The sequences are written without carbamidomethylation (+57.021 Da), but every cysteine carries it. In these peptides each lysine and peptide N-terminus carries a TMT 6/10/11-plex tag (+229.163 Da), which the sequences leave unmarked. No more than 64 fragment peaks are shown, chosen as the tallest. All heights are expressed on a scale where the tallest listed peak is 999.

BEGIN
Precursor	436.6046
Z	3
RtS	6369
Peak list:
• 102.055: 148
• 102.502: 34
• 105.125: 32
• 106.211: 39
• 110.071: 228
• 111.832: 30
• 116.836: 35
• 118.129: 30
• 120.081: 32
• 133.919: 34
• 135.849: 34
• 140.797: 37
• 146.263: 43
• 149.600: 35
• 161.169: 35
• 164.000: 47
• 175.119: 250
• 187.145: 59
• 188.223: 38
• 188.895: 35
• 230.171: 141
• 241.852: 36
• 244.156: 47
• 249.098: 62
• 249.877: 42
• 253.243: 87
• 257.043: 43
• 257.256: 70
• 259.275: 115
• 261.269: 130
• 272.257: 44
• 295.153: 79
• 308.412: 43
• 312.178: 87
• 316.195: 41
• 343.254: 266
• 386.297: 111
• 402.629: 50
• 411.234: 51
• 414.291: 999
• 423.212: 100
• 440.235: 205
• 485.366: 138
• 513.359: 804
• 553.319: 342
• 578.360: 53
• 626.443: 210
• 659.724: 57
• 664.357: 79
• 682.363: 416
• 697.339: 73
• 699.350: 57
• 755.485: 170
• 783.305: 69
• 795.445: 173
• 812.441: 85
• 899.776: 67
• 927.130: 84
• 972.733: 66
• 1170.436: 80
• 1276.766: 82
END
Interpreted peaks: 175.119 is y1, 312.178 is y2, 440.235 is y3, 553.319 is y4, 682.363 is y5, 795.445 is y6, 343.254 is b1, 414.291 is b2, 513.359 is b3, 626.443 is b4, 755.485 is b5, 295.153 is y2-NH3, 423.212 is y3-NH3, 664.357 is y5-H2O, 386.297 is a2, 485.366 is a3, 102.055 is imm E, 110.071 is imm H, 230.171 is cleaved tag
Peptide: LAVLELQHR
Match probability: 99%
Modifications: only the fixed ones; Molecular formula: C56[13C]4H103N16[15N]O15; Monoisotopic mass: 1306.7924 Da; Mass error: -0.3 ppm; Matched intensity: 69%; Bond coverage: 8 of 8; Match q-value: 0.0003

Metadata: Species of origin: Mytilus galloprovincialis. Conditions of this sample: run type: fraction series; material: gills; mixed conditions: control, solvent control (acetone) and TDCPP 10 µg/L at 7 and 28 days; extract: high pH reversed-phase peptide fraction; fraction: fraction 6. Digestion enzyme: trypsin. The instrument was LTQ Orbitrap Elite.